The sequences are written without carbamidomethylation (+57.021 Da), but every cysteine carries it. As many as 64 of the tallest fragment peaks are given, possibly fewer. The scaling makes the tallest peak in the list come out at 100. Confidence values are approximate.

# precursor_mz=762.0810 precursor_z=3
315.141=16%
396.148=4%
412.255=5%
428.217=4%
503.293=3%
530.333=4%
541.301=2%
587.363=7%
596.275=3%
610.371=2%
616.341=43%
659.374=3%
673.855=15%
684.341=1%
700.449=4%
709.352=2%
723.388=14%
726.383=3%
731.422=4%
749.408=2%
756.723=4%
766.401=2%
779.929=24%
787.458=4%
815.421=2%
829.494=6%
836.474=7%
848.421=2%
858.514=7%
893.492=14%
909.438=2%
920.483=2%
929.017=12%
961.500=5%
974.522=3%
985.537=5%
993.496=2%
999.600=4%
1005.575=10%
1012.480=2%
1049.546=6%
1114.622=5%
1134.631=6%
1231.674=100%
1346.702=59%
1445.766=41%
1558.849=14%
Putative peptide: NAELANLLVDPEFAKEIIER
Confidence: almost certain
Calculated mass: 2283.2111 Da; Precursor mass error: +4.4 ppm; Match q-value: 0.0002; From protein: 6-phosphogluconate dehydrogenase, decarboxylating 2 (PGD2, Q9FWA3); Protein positions: 392-411; Taxon: Arabidopsis thaliana; Neutral mass: 2283.221 Da; Residues the ladder does not order: N1-L4, I17-R20
Peak annotations: 412.255 int. LANL, 428.217 b4, 503.293 y8^2, 530.333 y4, 596.275 b6-NH3, 616.341 y10^2, 659.374 y5, 673.855 y11^2, 709.352 b7-NH3, 723.388 y12^2, 726.383 b7, 779.929 y13^2, 787.458 y6, 836.474 y14^2, 858.514 y7, 893.492 y15^2, 920.483 y16-NH3^2, 929.017 y16^2, 1005.575 y8, 1134.631 y9, 1231.674 y10, 1346.702 y11, 1445.766 y12, 1558.849 y13

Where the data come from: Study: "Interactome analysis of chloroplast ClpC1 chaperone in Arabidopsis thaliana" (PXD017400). Biological source: Arabidopsis thaliana. Recorded for this sample: material: rosette leaf, StrepTactin affinity eluate. The proteins underwent trypsin digestion. Data were collected on Q Exactive.